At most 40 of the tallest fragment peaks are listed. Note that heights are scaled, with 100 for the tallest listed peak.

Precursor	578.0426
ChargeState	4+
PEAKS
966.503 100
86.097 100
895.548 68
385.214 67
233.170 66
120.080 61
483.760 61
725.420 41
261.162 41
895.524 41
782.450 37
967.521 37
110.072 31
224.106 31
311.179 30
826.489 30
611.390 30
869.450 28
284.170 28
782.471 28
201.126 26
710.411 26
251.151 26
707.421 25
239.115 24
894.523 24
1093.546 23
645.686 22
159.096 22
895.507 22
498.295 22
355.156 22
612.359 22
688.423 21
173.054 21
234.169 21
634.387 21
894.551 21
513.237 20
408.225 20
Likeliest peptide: GDSLASWDGILDLPEQNTIHK
Estimated confidence: 0.90
Alternative assignments: none
Modified residues: none
Molecular formula: C101H157N27O35
Bonds covered: 5 of 20
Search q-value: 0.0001
Taxon: Homo sapiens
Order not shown by the fragments: G1-D2, S3-L13, E15-N17, T18-I19, H20-K21
Fragment matches: [(966.503, "y(8)"), (86.097, "immonium L/I"), (483.760, "y(8)^2"), (110.072, "immonium H"), (869.450, "y(7)"), (284.170, "y(2)"), (498.295, "y(4)"), (355.156, "b(4)-18"), (173.054, "b(2)"), (513.237, "b(6)-18")]

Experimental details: The sample is from Homo sapiens. Enzymatic digestion was performed using trypsin. Acquisition was done on TripleTOF 5600.